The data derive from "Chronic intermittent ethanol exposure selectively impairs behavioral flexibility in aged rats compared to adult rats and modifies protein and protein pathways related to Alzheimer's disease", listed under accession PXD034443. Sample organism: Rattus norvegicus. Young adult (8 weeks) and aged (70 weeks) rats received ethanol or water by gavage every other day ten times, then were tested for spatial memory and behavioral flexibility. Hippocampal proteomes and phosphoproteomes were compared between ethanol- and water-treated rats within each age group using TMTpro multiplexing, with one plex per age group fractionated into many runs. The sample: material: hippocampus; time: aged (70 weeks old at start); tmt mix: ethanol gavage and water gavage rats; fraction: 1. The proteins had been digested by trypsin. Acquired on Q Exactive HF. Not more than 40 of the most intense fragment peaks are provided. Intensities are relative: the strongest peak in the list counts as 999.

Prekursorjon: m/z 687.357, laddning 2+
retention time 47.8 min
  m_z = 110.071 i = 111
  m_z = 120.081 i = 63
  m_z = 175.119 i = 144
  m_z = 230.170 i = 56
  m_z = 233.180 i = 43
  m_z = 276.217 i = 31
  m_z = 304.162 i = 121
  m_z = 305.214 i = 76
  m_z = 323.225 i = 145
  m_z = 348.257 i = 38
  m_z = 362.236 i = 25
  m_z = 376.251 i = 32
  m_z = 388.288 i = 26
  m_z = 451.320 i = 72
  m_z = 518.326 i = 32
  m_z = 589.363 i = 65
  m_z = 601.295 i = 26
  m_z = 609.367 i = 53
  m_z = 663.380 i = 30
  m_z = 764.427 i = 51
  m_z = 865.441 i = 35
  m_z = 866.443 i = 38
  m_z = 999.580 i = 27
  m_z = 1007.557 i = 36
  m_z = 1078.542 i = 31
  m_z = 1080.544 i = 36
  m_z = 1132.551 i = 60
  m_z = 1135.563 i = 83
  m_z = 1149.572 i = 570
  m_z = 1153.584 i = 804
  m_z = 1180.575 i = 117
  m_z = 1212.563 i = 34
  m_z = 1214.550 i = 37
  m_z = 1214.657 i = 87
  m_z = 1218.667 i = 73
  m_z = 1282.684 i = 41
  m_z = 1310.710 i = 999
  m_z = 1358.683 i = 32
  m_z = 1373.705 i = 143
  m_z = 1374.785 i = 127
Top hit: (tmtpro)-GM(ox)AFTLEER, probability 0.90
Monoisotopic mass: 1372.6981 Da; Explained intensity: 16%; Backbone bonds with an ion: 4 of 8; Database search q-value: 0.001; Residues whose order the peaks leave open: A3-E7
Fragment ions: 175.119: y1, 1373.705: parent, 304.162: y2, 305.214: cleaved tag, 120.081: imm(F), 764.427: b5-CH4SO, 866.443: y7 M+1, 865.441: y7, 663.380: b4-CH4SO, 362.236: b1